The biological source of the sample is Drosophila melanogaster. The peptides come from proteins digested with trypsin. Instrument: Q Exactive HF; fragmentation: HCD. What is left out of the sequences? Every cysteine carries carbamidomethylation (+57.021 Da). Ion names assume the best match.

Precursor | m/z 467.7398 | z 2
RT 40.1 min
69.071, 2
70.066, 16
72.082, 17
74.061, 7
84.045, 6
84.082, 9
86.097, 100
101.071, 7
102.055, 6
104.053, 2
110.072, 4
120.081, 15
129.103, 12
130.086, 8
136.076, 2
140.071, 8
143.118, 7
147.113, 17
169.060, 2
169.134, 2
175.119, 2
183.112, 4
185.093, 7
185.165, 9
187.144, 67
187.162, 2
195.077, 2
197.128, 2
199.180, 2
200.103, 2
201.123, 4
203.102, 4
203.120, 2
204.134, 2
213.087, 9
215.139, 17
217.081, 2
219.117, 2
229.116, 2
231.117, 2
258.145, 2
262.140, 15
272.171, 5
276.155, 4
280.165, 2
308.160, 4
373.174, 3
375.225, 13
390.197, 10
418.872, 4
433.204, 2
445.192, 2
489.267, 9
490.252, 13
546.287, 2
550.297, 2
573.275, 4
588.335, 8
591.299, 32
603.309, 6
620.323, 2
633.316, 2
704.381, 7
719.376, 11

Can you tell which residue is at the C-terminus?
Lysine (K).

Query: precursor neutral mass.
The m/z less the proton mass (1.00728), all multiplied by 2, is 933.465 Da.

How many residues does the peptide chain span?
Length: 8 residues.

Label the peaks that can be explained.
y1 at 147.113 | y2 at 262.140 | y3 at 375.225 | y4 at 490.252 | y5 at 591.299 | y6 at 704.381 | y1-H2O at 129.103 | y1-NH3 at 130.086 | b2-H2O at 213.087 | a1 at 102.055 | a2 at 203.102 | int. TI-CO at 187.144 | int. TI-H2O at 197.128 | int. TI at 215.139 | int. TD at 217.081 | int. TDLD at 445.192 | T immonium at 74.061 | E-H2O immonium at 84.045 | K-NH3 immonium at 84.082 | L/I immonium at 86.097

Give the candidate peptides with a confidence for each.
ETITDLDK
Probability correct: 99%